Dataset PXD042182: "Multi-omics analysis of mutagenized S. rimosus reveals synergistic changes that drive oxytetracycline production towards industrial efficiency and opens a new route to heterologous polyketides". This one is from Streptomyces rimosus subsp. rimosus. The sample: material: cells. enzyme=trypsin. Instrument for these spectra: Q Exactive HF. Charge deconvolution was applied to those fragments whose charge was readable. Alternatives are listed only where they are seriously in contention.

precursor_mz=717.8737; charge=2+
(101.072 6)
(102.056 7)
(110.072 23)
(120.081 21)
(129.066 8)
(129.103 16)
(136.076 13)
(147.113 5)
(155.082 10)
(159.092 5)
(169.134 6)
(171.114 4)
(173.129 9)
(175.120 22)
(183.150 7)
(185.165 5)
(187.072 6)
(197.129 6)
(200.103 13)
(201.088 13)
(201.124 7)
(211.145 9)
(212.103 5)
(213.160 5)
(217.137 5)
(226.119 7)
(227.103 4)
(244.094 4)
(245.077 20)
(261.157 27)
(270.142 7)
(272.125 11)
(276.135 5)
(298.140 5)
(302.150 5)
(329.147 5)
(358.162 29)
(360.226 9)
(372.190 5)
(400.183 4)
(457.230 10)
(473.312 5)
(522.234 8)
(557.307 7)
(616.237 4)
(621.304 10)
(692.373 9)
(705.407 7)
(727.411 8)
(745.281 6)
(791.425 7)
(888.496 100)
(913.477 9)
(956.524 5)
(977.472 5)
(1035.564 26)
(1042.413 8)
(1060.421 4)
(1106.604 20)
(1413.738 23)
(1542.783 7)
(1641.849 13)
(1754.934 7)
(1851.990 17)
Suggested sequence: GAAEAFPVFGEALR
Match confidence: 99%
Not ruled out: -
Mods: none
Elemental formula: C66H99N17O19
Bond coverage: 7 of 13
Neutral mass: 1433.733 Da
Order taken from the database: G1-A2, P7-V8, F9-L13
Fragment matches: [(101.072, "a2"), (102.056, "Imm-E"), (120.081, "Imm-F"), (129.066, "b2"), (175.120, "y1"), (200.103, "b3"), (272.125, "int AAE"), (329.147, "b4"), (372.190, "a5"), (400.183, "b5"), (692.373, "y6"), (888.496, "y8"), (1035.564, "y9"), (1106.604, "y10")]